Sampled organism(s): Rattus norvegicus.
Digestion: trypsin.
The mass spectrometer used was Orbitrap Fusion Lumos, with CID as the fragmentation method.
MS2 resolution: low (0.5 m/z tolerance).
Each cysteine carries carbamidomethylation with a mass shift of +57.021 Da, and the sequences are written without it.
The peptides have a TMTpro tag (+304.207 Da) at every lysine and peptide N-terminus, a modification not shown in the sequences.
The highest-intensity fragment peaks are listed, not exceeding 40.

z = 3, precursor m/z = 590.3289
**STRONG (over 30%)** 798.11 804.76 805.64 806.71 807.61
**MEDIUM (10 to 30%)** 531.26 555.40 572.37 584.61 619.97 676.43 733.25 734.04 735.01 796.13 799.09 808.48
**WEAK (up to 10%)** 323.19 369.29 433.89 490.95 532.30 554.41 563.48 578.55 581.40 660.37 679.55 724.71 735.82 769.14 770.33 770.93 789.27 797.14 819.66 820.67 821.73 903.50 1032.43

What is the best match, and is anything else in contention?
KENEELNER
Assignment confidence: confident, 99%
Also possible: none close

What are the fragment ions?
369.29: b1++, 433.89: b2++, 490.95: b3++, 531.26: y4+, 532.30: y4+ 13C, 555.40: b4++, 584.61: precursor-H2O+++, 619.97: b5++, 660.37: y5+, 676.43: b6++, 733.25: b7++, 798.11: b8++, 903.50: y7+, 1032.43: y8+